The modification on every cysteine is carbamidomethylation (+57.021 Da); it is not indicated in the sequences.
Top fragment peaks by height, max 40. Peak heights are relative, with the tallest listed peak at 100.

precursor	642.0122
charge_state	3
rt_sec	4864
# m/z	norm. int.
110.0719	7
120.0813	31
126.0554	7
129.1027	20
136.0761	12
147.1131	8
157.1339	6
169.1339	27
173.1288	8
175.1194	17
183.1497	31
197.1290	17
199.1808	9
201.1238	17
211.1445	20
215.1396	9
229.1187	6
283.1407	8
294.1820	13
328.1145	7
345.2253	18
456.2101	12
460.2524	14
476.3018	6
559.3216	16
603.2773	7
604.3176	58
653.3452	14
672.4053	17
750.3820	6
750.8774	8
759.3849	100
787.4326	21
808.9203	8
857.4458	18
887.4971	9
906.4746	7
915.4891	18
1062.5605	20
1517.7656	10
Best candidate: IPPVPDDKFQDLVDAVR, probability 99%
PTMs: none; Calculated monoisotopic mass: 1923.0102 Da; Mass error: +2.4 ppm; Intensity explained: 83%; Protein's organism: Homo sapiens; Precursor neutral mass: 1923.015 Da
Marked peaks: 120.0813 imm(F), 169.1339 internal PV-CO, 175.1194 y1, 183.1497 a2, 197.1290 internal PV, 201.1238 internal DL-CO, 211.1445 b2, 229.1187 internal DL, 294.1820 internal PPV, 328.1145 internal PDD, 345.2253 y3, 456.2101 internal PDDK, 460.2524 y4, 559.3216 y5, 603.2773 internal PDDKF, 604.3176 y16³⁺, 653.3452 y11²⁺, 672.4053 y6, 750.3820 y13-H2O²⁺, 750.8774 y13-NH3²⁺, 759.3849 y13²⁺, 787.4326 y7, 808.9203 y14²⁺, 857.4458 y15²⁺, 915.4891 y8, 1062.5605 y9, 1517.7656 y13

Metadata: The analysed material came from Homo sapiens. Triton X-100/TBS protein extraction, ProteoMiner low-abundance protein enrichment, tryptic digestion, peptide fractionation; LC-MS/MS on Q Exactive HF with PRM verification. Experimental condition: material: bladder tissue; method: LC-MS/MS, Q Exactive HF. Fragmentation mode: HCD.